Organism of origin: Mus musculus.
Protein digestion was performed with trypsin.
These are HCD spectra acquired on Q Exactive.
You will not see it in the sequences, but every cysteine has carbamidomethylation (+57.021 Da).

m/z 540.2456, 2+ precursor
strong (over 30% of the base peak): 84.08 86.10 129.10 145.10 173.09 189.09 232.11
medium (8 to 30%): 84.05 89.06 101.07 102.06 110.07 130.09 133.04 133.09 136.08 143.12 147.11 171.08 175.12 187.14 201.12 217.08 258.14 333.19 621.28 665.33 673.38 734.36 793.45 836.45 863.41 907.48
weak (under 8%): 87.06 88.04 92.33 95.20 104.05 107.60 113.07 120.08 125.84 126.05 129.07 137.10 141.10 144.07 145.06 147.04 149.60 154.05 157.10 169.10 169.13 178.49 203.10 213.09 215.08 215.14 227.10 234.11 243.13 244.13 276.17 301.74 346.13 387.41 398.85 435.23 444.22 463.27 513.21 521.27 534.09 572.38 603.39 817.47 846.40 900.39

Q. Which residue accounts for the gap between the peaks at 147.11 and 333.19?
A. The peaks are 186.08 apart, matching tryptophan (W) with residue mass 186.08.

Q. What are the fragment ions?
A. 147.11: y1 | 333.19: y2 | 621.28: y4 | 734.36: y5 | 863.41: y6 | 217.08: b2 | 346.13: b3 | 129.10: y1-H2O | 130.09: y1-NH3 | 444.22: y3-NH3 | 189.09: a2 | 84.05: imm. E-H2O | 84.08: imm. K-NH3 | 86.10: imm. L/I | 101.07: imm. Q | 102.06: imm. E | 133.04: imm. C(cam)

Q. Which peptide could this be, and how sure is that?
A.
1) SEEICQWK | 0.99
Further peaks fit a co-eluting peptide: TAAYVNAIEK, 2+, precursor 540.29. Ions: 173.09: b2 | 244.13: b3 | 673.38: y6 | 836.45: y7 | 907.48: y8